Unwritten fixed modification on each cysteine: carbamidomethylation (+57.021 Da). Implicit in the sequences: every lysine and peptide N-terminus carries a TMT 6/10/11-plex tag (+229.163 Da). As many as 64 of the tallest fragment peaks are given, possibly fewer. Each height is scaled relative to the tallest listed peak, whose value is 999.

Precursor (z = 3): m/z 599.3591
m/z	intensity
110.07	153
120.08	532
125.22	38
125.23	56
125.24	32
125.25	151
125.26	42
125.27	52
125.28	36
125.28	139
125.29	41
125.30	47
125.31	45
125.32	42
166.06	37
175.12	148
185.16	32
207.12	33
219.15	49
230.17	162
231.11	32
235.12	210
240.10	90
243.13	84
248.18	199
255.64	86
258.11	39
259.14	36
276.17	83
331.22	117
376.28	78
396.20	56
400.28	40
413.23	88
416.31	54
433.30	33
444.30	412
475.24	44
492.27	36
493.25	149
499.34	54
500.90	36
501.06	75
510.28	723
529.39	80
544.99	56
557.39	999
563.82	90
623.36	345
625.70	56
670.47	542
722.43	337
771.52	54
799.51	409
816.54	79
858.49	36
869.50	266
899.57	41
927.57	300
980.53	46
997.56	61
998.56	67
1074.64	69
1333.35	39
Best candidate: TLLLEQFVLPHTR, probability 0.99
PTMs: only the fixed ones | Formula: C81[13C]4H139N20[15N]O21 | Calculated mass: 1795.0559 Da | Mass error: -0.2 ppm | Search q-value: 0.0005 | Protein match: Pipecolic acid oxidase (PIPOX, A0A8C4ZAR6) | Precursor neutral mass: 1795.055 Da
Marked peaks: {"110.07": "Imm-H", "120.08": "Imm-F", "175.12": "y1", "207.12": "y3++", "230.17": "cleaved tag", "235.12": "int(PH)", "240.10": "int(EQ-H2O)", "243.13": "int(LE)", "255.64": "y4++", "258.11": "int(EQ)", "259.14": "y2-NH3", "276.17": "y2", "331.22": "b1", "396.20": "y3-NH3", "413.23": "y3", "416.31": "a2", "444.30": "b2", "492.27": "y4-H2O", "493.25": "y4-NH3", "510.28": "y4", "529.39": "a3", "557.39": "b3", "623.36": "y5", "670.47": "b4", "722.43": "y6", "771.52": "a5", "799.51": "b5", "869.50": "y7", "899.57": "a6", "927.57": "b6", "980.53": "y8-NH3", "997.56": "y8", "998.56": "y8 isotope", "1074.64": "b7"}

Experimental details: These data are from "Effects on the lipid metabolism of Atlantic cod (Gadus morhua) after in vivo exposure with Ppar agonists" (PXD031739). The sample is from Gadus morhua. Conditions of this sample: material: liver. Proteins were proteolysed with trypsin. For these measurements the instrument was Q Exactive and fragmentation was done by HCD.